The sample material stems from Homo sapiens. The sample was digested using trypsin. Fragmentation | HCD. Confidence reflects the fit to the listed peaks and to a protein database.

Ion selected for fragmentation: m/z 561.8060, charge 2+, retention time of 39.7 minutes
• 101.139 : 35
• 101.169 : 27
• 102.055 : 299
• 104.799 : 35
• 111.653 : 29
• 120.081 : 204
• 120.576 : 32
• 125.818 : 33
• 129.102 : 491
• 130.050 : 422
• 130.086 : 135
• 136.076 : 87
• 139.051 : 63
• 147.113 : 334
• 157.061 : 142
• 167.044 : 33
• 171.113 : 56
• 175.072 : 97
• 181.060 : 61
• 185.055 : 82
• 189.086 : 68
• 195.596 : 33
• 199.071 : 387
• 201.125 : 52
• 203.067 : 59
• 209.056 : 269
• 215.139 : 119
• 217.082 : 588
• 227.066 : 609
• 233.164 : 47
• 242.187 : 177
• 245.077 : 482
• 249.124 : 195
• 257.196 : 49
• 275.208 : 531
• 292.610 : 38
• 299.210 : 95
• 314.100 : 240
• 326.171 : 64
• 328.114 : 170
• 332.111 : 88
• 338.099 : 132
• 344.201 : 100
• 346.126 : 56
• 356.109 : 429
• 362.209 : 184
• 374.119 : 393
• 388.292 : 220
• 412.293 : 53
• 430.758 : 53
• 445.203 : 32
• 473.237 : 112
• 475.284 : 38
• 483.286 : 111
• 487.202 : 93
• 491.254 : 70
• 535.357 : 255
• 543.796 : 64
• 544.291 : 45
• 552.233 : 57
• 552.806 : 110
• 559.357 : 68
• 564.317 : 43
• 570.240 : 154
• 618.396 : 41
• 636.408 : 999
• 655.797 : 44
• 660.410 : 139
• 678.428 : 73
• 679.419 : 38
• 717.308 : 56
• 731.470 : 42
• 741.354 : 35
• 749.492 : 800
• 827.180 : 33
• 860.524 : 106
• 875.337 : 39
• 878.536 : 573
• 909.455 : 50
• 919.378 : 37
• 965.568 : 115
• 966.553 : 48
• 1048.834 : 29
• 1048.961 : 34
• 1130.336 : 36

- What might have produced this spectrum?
  [Acetyl]-DSEITFIKK
Certainty: very strong, 99%

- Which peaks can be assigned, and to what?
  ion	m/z
Imm-E	102.055
Imm-F	120.081
y1-H2O	129.102
a1	130.050
y1-NH3	130.086
y1	147.113
int(IT)	215.139
a2	217.082
b2-H2O	227.066
int(IK)	242.187
b2	245.077
int(TF)	249.124
y2-H2O	257.196
y2	275.208
a3	346.126
b3-H2O	356.109
int(ITF)	362.209
b3	374.119
y3	388.292
y8²⁺	483.286
b4	487.202
int(EITF)	491.254
y4	535.357
b5-H2O	570.240
y5-H2O	618.396
y5	636.408
b6-H2O	717.308
y6	749.492
y7-H2O	860.524
y7	878.536
y8	965.568

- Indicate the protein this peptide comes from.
  Complement C5 (C5, P01031), residues 1595 to 1603.

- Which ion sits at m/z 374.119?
  The peak at m/z 374.119 belongs to b3, i.e. the first 3 residues (DSE), charge 1+.

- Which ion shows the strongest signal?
  mz=636.408; ion=y5; description=the last 5 residues (TFIKK), charge 1+